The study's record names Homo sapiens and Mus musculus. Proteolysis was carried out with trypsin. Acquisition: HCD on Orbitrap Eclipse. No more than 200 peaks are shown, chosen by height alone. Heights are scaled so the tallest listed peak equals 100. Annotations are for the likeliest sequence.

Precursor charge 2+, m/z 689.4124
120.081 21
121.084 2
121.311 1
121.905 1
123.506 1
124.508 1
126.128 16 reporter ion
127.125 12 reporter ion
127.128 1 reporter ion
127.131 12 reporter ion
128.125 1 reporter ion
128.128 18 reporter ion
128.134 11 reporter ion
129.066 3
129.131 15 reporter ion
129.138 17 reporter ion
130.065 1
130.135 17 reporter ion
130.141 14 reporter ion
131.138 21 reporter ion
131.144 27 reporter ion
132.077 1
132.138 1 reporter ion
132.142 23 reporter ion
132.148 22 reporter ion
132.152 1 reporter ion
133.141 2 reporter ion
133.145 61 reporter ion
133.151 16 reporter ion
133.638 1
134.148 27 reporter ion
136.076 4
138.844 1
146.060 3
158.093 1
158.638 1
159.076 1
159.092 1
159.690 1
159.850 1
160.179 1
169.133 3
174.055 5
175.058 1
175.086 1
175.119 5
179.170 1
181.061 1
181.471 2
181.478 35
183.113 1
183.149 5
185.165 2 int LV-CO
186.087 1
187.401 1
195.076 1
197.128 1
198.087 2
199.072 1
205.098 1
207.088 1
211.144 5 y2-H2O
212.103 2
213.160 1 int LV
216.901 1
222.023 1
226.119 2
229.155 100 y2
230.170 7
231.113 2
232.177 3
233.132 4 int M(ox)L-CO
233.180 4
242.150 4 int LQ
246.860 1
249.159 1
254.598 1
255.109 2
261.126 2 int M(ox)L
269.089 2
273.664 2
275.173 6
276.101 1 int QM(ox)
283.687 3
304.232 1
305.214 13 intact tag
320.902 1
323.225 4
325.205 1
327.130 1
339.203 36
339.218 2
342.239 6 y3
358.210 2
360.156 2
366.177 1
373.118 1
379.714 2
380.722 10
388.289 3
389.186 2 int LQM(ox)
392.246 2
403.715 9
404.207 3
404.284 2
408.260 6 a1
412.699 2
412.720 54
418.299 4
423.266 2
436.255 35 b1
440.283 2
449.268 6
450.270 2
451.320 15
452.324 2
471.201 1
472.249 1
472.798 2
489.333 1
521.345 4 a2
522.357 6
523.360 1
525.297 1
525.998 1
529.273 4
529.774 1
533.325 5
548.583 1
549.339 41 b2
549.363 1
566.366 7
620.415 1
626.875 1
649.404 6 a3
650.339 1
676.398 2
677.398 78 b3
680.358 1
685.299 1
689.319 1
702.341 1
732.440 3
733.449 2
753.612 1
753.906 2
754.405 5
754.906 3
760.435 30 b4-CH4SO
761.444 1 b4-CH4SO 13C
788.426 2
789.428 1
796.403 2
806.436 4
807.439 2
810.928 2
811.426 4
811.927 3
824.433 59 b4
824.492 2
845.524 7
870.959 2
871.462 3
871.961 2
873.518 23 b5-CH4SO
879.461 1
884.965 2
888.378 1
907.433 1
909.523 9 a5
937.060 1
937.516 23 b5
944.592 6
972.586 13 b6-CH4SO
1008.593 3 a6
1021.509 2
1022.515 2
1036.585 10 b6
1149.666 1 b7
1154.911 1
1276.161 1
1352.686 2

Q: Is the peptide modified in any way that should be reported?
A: Yes, the peptide is modified: a TMTpro tag on the N-terminus and oxidation on M4.

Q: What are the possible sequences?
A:
- (tmtpro)-MLQM(ox)LVLPL, probability 99%

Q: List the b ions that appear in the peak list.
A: b1, b2, b3, b4, b5, b6 and b7.

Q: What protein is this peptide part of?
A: Excitatory amino acid transporter 4 (SLC1A6, P48664, Homo sapiens), residues 99 to 107; number of other genes with the same peptide: 3.